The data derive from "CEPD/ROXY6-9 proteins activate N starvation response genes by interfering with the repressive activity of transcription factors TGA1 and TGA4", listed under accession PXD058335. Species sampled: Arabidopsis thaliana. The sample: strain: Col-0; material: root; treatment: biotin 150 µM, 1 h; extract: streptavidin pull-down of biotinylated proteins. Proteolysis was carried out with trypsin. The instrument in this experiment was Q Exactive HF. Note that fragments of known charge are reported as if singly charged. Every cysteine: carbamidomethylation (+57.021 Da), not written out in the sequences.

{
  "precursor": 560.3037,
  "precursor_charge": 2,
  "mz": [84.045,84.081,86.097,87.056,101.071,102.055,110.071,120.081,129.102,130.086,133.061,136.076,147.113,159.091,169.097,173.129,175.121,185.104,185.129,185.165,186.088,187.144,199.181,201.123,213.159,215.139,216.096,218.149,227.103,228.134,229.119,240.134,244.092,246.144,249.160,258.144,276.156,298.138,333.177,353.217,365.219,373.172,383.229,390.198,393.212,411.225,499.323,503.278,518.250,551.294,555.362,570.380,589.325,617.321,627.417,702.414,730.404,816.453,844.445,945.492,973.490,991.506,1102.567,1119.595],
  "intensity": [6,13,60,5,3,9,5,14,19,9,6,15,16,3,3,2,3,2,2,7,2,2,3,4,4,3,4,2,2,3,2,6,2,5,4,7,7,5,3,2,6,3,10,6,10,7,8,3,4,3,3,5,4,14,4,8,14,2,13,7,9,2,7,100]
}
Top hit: (fo)-RWFVLNEK, probability 75%
Precursor neutral mass: 1118.593 Da
Assignments:
mz,ion
84.045,E-H2O immonium
84.081,K-NH3 immonium
86.097,L/I immonium
87.056,N immonium
102.055,E immonium
120.081,F immonium
129.102,y1-H2O
130.086,y1-NH3
147.113,y1
159.091,W immonium
185.104,b1
258.144,y2-H2O
276.156,y2
373.172,y3-NH3
390.198,y3
503.278,y4
518.250,b3
551.294,p-H2O^2+
589.325,a4
617.321,b4
730.404,b5
816.453,a6
844.445,b6
945.492,a7
973.490,b7
1119.595,p